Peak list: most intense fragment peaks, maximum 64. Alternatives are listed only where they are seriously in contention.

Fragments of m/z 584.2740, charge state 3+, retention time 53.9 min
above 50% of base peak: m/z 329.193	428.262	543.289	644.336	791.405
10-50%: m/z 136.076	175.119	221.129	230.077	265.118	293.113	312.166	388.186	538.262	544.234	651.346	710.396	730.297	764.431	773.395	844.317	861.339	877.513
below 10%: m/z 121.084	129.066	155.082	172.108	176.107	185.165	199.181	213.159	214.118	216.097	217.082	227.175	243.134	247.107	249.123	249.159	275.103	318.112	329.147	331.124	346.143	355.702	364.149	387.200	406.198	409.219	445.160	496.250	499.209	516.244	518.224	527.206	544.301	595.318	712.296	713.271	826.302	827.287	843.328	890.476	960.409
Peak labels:
y4+	428.262
y7+	791.405
y3+	329.193
y6+	644.336
y5+	543.289
y1+	175.119
y3-NH3+	312.166
b7+	730.297
y7-H2O+	773.395
int(FT-CO)	221.129
b8+	861.339
b5+	544.234
b8-NH3+	844.317
int(ND)	230.077
b5-NH3+	527.206
b2+	216.097
y8+	890.476
b7-NH3+	713.271
int(FT)	249.123
b3+	331.124
int(DMV)	346.143
int(FTD)	364.149
y7-H2O++	387.200
a5+	516.244
int(TD)	217.082
int(PG)	155.082
int(ADM)	318.112
b8-H2O+	843.328
int(DNV)	329.147
b9+	960.409
int(NV)	214.118
b7-H2O+	712.296
Possible sequences:
#1 TNDNVADMVFTDVPGR (99%)
Bonds covered: 11 of 15; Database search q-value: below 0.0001; From protein: CRP-like cAMP-activated global transcriptional regulator (FRAAL6556, Q0RBK5); Position in protein: 157-172; Protein's organism: Frankia alni; Order not fixed by the main ion series: T1-N2, N4-V5, A6-D7, P14-G15

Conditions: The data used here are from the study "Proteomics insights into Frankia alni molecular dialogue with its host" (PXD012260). The origin of the sample is Frankia alni ACN14a. Conditions of this sample: strain: ACN14a. Protease: trypsin. Data were collected on Q Exactive.